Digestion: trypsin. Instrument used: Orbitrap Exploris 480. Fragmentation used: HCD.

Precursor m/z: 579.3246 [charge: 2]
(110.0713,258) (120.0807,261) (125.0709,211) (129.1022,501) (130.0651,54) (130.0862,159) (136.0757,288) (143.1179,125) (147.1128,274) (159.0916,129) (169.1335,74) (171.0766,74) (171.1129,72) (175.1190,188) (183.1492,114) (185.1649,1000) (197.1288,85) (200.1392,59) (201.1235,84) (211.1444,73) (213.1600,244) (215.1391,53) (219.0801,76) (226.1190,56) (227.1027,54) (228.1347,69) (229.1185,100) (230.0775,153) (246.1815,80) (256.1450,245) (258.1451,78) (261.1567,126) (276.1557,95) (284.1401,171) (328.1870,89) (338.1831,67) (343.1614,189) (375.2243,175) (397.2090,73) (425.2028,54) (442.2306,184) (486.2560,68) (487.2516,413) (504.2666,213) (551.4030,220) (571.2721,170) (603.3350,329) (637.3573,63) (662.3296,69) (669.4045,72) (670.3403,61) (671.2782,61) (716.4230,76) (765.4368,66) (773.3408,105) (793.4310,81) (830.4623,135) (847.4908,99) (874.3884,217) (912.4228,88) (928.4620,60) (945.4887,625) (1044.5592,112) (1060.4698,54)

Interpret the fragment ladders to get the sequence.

Given a precursor m/z of 579.3246 and a charge of 2+, the neutral mass equals 1156.635 Da.

With water plus a proton (19.018) as the starting point, the y ladder from the C-terminus reads:
y1 147.1128: +128.0950 = K
y2 276.1557: +129.0429 = E
y3 375.2243: +99.0686 = V
y4 504.2666: +129.0423 = E
y5 603.3350: +99.0684 = V
y6 716.4230: +113.0880 = L/I
y7 830.4623: +114.0393 = N
y8 945.4887: +115.0264 = D
y9 1044.5592: +99.0705 = V
End of the y ladder to MH+: 113.08 = L/I

b series, read from the N-terminus, beginning at a proton (1.007):
b2 213.1600: +212.1527 = a gap that fits L/I + V (order open)
b3 328.1870: +115.0270 = D
b4 442.2306: +114.0436 = N

Assigned peptide LVDNIVEVEK, theoretical mass 1156.634 Da. Note that the steps do not separate L from I.

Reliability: 99%
Peaks accounted for: 185.1649 (a2); 945.4887 (y8); 129.1022 (y1-18); 603.3350 (y5); 147.1128 (y1); 213.1600 (b2); 504.2666 (y4); 343.1614 (internal DNI); 442.2306 (b4); 375.2243 (y3); 130.0862 (y1-17); 230.0775 (internal DN); 830.4623 (y7); 1044.5592 (y9); 229.1185 (internal VE); 276.1557 (y2); 328.1870 (b3); 201.1235 (internal VE-28); 258.1451 (y2-18); 716.4230 (y6); 228.1347 (internal NI); 486.2560 (y4-18); 637.3573 (b6-17); 928.4620 (y8-17); 200.1392 (internal NI-28); 425.2028 (b4-17)